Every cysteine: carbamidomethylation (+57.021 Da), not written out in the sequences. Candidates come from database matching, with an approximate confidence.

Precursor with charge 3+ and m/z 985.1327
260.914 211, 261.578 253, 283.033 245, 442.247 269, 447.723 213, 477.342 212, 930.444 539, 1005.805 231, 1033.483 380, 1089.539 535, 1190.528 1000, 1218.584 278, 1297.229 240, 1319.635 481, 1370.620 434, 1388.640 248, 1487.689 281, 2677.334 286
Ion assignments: {"1089.54": "y9", "1218.58": "y10 +E", "1319.64": "y11 +T", "930.44": "b8", "1190.53": "b10 +ME", "1388.64": "b12 +PT", "1487.69": "b13 +V", "1370.62": "b12-H2O"}
First choice: [-17.0265]-QVDRPGFFMEPTVFTEVEDHMFIAK, probability 0.90
Modifications: cyclisation to pyroglutamate on the N-terminus
Molecular formula: C136H197N31O39S2
Theoretical neutral mass: 2952.3826 Da
Mass error: -2.2 ppm
Protein match: 10-formyltetrahydrofolate dehydrogenase (ALDH1L2, A0A671WGF7)
Measured neutral mass: 2952.376 Da

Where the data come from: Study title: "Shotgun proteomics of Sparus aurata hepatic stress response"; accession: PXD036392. Material from Sparus aurata was analysed. Peptides were generated by digestion with trypsin. Run on Q Exactive.